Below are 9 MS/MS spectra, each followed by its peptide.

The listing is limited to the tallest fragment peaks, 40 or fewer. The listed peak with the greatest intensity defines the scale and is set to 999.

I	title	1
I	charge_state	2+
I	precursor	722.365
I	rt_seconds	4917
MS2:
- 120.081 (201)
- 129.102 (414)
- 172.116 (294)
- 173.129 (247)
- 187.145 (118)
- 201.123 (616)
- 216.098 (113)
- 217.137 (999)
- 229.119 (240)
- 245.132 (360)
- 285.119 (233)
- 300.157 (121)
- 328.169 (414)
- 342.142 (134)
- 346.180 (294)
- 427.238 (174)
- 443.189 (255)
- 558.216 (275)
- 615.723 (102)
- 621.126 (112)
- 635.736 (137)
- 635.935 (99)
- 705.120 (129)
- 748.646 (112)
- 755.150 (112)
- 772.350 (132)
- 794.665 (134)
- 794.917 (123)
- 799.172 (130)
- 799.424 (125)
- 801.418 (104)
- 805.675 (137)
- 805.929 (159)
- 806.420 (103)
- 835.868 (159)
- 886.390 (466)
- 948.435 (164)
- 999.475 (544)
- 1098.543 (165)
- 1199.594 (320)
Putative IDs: {"MITVLNTIDTGHE": 0.99}
Modifications: none
Monoisotopic mass: 1442.7075 Da
Bond coverage: 9 of 12
Neutral mass: 1442.715 Da
Order not shown by the fragments: M1-I2, T7-I8, H12-E13
Peak identities:
217.137,a2
201.123,internal TV
999.475,y9
886.390,y8
328.169,b3-H2O
245.132,b2
1199.594,y11
346.180,b3
558.216,y5
443.189,y4
173.129,internal TV-CO
229.119,internal ID
285.119,y2
427.238,b4-H2O
1098.543,y10
342.142,y3
772.350,y7
216.098,internal NT

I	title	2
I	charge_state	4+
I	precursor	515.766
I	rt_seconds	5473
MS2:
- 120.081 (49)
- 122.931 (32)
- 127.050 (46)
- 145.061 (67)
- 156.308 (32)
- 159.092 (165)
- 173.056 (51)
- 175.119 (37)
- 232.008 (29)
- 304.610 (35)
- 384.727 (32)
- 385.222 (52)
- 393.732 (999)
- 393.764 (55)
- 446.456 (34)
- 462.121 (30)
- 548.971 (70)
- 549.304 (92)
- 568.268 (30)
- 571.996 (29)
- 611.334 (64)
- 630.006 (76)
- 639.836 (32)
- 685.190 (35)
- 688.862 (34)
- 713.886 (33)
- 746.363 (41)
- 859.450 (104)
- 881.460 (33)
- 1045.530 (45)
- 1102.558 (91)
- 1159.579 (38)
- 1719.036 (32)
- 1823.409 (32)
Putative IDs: {"DGGWLRPVMFDPSSRIAR": 0.90}
Modifications: none
Monoisotopic mass: 2059.0422 Da
Bond coverage: 7 of 17
Neutral mass: 2059.035 Da
Order not shown by the fragments: D1-G2, G3-W4, L5-P7, M9-F10, P12-A17
Peak identities:
393.732,y7²⁺
159.092,immonium W
549.304,y14³⁺ isotope
630.006,y16³⁺
548.971,y14³⁺
145.061,a2
385.222,y7-NH3²⁺
173.056,b2
120.081,immonium F
1159.579,b10
175.119,y1
881.460,b8
639.836,y11²⁺
384.727,y7-H2O²⁺

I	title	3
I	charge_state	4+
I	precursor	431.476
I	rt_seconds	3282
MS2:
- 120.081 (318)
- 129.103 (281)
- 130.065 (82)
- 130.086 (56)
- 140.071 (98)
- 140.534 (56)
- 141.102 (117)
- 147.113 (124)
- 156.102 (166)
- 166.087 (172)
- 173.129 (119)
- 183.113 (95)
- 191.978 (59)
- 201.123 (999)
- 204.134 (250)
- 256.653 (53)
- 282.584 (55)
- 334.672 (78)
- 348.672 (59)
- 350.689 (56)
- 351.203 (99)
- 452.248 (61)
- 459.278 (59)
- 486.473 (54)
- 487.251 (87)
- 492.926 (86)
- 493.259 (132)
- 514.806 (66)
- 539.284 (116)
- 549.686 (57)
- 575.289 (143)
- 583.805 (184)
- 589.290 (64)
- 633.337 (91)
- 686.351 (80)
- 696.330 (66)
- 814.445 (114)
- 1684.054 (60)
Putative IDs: {"DIQTVNTHKFSTFGK": 0.99}
Modifications: none
Monoisotopic mass: 1721.8737 Da
Bond coverage: 9 of 14
Neutral mass: 1721.875 Da
Order not shown by the fragments: D1-T4, N6-H8
Peak identities:
201.123,a2
120.081,immonium F
129.103,y1-H2O
204.134,y2
583.805,y10²⁺
575.289,y10-NH3²⁺
147.113,y1
539.284,y5
814.445,y7
351.203,y3
633.337,y11²⁺
686.351,y6
334.672,y6-H2O²⁺
452.248,y4
130.086,y1-NH3

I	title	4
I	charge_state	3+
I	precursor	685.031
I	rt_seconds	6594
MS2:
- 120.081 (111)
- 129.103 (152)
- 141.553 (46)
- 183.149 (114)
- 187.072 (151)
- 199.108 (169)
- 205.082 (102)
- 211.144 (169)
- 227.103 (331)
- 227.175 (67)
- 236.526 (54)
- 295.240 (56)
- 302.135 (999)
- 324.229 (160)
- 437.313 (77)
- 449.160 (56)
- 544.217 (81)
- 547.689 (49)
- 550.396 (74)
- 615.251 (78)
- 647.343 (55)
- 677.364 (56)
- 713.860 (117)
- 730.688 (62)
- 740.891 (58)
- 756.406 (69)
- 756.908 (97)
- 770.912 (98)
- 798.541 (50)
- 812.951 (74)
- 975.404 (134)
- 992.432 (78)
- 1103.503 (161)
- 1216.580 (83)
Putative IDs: {"DAGYHASC(cam)LKPLLLLVPEG": 0.90}
Modifications: carbamidomethylation on C8
Monoisotopic mass: 2052.0714 Da
Bond coverage: 8 of 18
Neutral mass: 2052.071 Da
Order not shown by the fragments: D1-A2, G3-H5, S7-L9, P11-L13, L14-V16, E18-G19
Peak identities:
302.135,y3
227.103,internal PE
199.108,internal PE-CO
211.144,internal PL
1103.503,b10
324.229,internal PLL
187.072,b2
975.404,b9
713.860,b13²⁺
183.149,internal PL-CO
205.082,y2
544.217,b5
615.251,b6
437.313,internal PLLL
550.396,internal PLLLL
227.175,internal LL

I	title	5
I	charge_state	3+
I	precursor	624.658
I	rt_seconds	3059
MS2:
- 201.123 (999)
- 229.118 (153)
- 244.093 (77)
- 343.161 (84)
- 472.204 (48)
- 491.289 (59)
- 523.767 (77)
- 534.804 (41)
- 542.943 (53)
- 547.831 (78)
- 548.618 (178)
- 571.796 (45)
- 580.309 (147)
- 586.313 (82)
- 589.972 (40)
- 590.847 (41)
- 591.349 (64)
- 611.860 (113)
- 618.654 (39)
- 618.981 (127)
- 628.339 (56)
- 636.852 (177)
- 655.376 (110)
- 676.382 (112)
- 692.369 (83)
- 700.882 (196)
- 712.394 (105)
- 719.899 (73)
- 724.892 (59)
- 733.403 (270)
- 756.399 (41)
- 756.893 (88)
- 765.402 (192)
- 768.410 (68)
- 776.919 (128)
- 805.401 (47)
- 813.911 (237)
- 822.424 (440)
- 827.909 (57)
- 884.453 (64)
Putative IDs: {"DINEQLLSSGARRPRC(cam)": 0.90}
Modifications: carbamidomethylation on C16
Monoisotopic mass: 1870.9432 Da
Bond coverage: 7 of 15
Neutral mass: 1870.952 Da
Order not shown by the fragments: S8-C16
Peak identities:
201.123,a2
822.424,y14²⁺
813.911,y14-NH3²⁺
700.882,y12²⁺
765.402,y13²⁺
548.618,y14³⁺
636.852,y11²⁺
229.118,b2
580.309,y10²⁺
618.981,precursor-NH3³⁺
756.893,y13-NH3²⁺
343.161,b3
692.369,y12-NH3²⁺
586.313,y15³⁺
244.093,internal NE
523.767,y9²⁺
628.339,y11-NH3²⁺
472.204,b4
571.796,y10-NH3²⁺
756.399,y13-H2O²⁺
618.654,precursor-H2O³⁺

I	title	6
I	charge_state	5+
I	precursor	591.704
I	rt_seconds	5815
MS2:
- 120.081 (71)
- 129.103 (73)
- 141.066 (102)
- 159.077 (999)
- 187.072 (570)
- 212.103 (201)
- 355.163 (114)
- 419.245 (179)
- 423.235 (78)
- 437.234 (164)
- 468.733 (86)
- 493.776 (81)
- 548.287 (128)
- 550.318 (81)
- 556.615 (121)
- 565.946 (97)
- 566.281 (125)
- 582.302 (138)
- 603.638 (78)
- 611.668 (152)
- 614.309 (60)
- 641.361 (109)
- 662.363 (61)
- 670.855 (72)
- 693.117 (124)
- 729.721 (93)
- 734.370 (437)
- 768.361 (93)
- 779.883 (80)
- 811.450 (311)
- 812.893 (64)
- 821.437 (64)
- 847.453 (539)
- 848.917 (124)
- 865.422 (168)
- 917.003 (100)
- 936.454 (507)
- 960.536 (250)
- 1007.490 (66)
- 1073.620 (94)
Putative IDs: {"DAAERPQPAADPNPKDAHLILWEMRL": 0.99}
Modifications: none
Monoisotopic mass: 2953.4869 Da
Bond coverage: 15 of 25
Neutral mass: 2953.484 Da
Order not shown by the fragments: D1-A2, A3-Q7, P12-N13, P14-K15, A17-H18, M24-L26
Peak identities:
159.077,a2
187.072,b2
847.453,y6
936.454,b9
734.370,y5
811.450,y13²⁺
960.536,y7
212.103,internal PN
419.245,y3
865.422,b8
611.668,y15³⁺
548.287,y4
355.163,internal PAAD
641.361,y10²⁺
917.003,y15²⁺
1073.620,y8
729.721,y19³⁺
768.361,b7
468.733,b9²⁺
779.883,b15²⁺
1007.490,b10
662.363,internal PKDAHL

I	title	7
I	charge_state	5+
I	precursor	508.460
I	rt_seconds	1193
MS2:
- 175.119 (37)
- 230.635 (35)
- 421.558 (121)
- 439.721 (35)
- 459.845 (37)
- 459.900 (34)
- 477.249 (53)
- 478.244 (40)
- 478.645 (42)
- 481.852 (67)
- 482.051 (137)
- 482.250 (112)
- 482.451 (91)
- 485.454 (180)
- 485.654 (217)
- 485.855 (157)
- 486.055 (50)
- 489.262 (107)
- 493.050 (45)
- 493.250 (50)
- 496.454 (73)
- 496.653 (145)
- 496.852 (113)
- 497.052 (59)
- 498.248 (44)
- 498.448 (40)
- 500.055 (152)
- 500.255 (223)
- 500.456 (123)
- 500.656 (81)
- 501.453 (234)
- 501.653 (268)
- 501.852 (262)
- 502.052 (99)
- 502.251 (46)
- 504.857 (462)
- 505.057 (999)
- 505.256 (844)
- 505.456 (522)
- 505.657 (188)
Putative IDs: {"DERYRERRDREPPPPERER": 0.90}
Modifications: none
Monoisotopic mass: 2537.2596 Da
Bond coverage: 7 of 18
Neutral mass: 2537.264 Da
Order not shown by the fragments: E2-R8, P12-E16, R17-E18
Peak identities:
505.057,precursor-NH3⁵⁺
505.256,precursor-NH3⁵⁺ isotope
505.456,precursor-NH3⁵⁺ 2nd isotope
504.857,precursor-H2O⁵⁺
485.654,y18⁵⁺ isotope
505.657,precursor-NH3⁵⁺ 3rd isotope
485.454,y18⁵⁺
485.855,y18⁵⁺ 2nd isotope
421.558,y10³⁺
489.262,y8²⁺
486.055,y18⁵⁺ 3rd isotope
478.244,b10³⁺
175.119,y1
230.635,y3²⁺
459.900,y11³⁺

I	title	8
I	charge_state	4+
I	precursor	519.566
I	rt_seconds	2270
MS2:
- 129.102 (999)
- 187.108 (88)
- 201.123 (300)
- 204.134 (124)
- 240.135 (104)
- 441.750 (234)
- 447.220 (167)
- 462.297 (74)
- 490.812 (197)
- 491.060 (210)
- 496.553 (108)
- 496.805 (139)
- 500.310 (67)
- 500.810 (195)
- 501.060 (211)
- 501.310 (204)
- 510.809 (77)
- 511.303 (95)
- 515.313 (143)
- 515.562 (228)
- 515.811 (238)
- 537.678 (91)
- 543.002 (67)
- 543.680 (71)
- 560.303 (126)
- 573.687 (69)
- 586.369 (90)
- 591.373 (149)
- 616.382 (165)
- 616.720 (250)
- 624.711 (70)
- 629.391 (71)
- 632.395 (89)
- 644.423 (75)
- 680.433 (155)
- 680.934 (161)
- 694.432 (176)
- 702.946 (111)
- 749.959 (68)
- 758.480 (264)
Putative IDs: {"DLKKRPPRPVSLKINEKG": 0.90}
Modifications: none
Monoisotopic mass: 2074.2375 Da
Bond coverage: 7 of 17
Neutral mass: 2074.235 Da
Order not shown by the fragments: K4-L12, N15-E16, K17-G18
Peak identities:
201.123,a2
758.480,b13²⁺
616.720,y16³⁺ isotope
515.811,precursor-NH3⁴⁺ 2nd isotope
515.562,precursor-NH3⁴⁺ isotope
491.060,y17⁴⁺ isotope
490.812,y17⁴⁺
694.432,b12²⁺
447.220,y4
616.382,y16³⁺
515.313,precursor-NH3⁴⁺
560.303,y5
204.134,y2
187.108,y2-NH3
543.680,b14³⁺
624.711,b16³⁺
573.687,y15³⁺
749.959,b13-NH3²⁺

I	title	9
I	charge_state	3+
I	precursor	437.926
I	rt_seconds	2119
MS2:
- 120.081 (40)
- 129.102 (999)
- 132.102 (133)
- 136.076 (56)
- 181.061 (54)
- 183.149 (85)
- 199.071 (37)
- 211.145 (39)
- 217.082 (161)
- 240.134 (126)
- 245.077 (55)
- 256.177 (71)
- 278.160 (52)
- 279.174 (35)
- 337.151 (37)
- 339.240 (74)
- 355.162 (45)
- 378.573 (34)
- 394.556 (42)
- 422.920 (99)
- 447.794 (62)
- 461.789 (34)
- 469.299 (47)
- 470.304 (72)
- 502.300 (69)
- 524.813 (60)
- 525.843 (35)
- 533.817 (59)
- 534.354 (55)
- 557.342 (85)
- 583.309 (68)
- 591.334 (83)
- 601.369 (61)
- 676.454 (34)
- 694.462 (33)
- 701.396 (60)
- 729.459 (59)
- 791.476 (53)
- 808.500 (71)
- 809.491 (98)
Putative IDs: {"DEKPIKVKQNL": 0.99}
Modifications: none
Monoisotopic mass: 1310.7558 Da
Bond coverage: 7 of 10
Neutral mass: 1310.756 Da
Order not shown by the fragments: D1-E2, P4-I5, K8-Q9
Peak identities:
217.082,a2
132.102,y1
339.240,internal KPI
470.304,y8²⁺
502.300,y4
583.309,b5
601.369,y5
524.813,b9-H2O²⁺
533.817,b9²⁺
729.459,y6
534.354,y9²⁺
245.077,b2
355.162,b3-H2O
525.843,y9-NH3²⁺
461.789,y8-NH3²⁺
694.462,internal PIKVKQ

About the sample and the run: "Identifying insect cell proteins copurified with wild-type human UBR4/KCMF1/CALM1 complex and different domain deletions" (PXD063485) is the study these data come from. Organism: Trichoplusia ni. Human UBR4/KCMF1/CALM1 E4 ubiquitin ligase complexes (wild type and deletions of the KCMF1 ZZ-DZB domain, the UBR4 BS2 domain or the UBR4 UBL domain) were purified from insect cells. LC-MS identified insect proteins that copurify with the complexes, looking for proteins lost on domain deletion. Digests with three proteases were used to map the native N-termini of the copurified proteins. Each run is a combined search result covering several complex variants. Sample details: strain: High Five cells; material: purified recombinant human UBR4/KCMF1/CALM1 complex with copurified insect proteins; extract: HisTrap affinity and size-exclusion purification. Protein digestion was performed with Asp-N. Acquisition details: instrument Orbitrap Exploris 480, fragmentation HCD.